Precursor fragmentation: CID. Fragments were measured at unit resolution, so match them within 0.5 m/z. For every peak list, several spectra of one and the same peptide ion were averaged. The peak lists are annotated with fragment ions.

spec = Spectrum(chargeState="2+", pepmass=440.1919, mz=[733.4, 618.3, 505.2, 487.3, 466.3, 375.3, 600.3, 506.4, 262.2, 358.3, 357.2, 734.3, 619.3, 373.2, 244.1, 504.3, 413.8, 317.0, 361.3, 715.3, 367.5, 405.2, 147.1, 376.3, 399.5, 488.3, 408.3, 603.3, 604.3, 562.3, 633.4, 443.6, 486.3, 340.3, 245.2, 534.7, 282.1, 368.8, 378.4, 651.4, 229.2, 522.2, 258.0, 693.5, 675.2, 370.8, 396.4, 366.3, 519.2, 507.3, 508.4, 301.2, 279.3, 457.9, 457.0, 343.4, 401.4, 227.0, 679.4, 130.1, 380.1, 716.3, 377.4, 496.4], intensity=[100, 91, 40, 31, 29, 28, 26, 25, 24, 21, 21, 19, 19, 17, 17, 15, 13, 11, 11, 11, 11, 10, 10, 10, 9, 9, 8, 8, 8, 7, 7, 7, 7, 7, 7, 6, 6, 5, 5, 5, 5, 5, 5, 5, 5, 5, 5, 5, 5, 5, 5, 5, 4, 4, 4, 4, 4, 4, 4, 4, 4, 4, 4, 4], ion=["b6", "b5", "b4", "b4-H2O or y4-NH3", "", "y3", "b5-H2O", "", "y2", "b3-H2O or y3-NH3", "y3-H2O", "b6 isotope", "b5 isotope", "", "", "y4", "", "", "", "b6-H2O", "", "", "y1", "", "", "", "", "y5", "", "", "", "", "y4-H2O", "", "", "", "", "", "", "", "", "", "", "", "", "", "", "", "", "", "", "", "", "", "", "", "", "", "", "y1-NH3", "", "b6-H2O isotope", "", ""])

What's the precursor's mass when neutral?
Applying (m/z − 1.00728) × 2 yields 878.369 Da.

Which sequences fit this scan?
{"EM[Oxidation]VELDQ": 0.99}

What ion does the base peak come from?
The signal at m/z 733.4 is annotated b6: the first 6 residues (EMVELD), charge 1+.

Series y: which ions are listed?
y1, y2, y3, y4 and y5.